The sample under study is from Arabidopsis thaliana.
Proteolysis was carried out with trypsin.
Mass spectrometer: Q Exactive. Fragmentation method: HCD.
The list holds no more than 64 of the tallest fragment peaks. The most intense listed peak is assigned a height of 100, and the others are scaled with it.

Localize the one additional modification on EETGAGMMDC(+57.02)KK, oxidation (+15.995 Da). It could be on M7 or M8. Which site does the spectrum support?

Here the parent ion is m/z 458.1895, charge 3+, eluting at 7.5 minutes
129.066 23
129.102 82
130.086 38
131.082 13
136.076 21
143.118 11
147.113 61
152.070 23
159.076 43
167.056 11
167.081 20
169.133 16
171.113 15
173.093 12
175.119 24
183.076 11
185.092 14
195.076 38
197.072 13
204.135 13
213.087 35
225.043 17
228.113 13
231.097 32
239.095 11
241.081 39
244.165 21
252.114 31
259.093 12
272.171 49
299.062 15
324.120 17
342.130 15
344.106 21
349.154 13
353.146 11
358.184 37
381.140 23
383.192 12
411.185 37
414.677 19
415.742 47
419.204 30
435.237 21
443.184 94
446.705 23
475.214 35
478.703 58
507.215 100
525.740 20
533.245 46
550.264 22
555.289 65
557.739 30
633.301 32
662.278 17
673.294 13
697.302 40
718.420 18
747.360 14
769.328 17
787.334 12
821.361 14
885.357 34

M8 accounts for y5 2+ at 349.154 and y5 at 697.302, which M7 cannot do. So it is M8: EETGAGMM(+15.99)DC(+57.02)KK.

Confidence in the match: 0.98
Peak identities:
| m/z | ion |
|---|---|
| 507.215 | y9 2+ |
| 443.184 | y7 2+ |
| 129.102 | y1-H2O |
| 147.113 | y1 |
| 478.703 | y8 2+ |
| 533.245 | y4-NH3 |
| 697.302 | y5 |
| 241.081 | b2-H2O |
| 130.086 | y1-NH3 |
| 411.185 | y7-CH4SO 2+ |
| 475.214 | y9-CH4SO 2+ |
| 885.357 | y7 |
| 633.301 | y5-CH4SO |
| 231.097 | a2 |
| 557.739 | y10 2+ |
| 446.705 | y8-CH4SO 2+ |
| 550.264 | y4 |
| 435.237 | y3 |
| 525.740 | y10-CH4SO 2+ |
| 414.677 | y6 2+ |
| 342.130 | b3-H2O |
| 821.361 | y7-CH4SO |
| 349.154 | y5 2+ |
| 259.093 | b2 |